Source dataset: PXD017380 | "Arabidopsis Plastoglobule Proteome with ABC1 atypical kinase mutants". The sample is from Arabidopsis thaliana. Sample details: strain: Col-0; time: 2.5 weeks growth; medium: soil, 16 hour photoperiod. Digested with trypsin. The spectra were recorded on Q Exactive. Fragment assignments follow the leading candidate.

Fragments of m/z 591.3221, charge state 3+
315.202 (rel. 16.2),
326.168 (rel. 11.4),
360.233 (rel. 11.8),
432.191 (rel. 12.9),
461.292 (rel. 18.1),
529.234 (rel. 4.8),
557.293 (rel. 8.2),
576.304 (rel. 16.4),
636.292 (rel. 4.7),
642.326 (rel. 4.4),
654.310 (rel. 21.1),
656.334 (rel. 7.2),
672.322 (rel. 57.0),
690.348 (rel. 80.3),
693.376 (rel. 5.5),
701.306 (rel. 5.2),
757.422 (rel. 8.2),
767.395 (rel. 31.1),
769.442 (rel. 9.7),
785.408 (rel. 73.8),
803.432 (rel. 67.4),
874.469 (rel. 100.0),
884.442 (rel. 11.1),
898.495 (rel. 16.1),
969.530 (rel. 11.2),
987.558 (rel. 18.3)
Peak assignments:
576.304: y_6
690.348: y_7
803.432: y_8
874.469: y_9
987.558: y_10
557.293: b_5
672.322: b_6
785.408: b_7
898.495: b_8
969.530: b_9
654.310: b_6-H2O
767.395: b_7-H2O
Likeliest peptide: KDSP[Oxidation]LDIIAINDTGGVK
Posterior probability: 70%
Also possible: none found
Precursor neutral mass: 1770.944 Da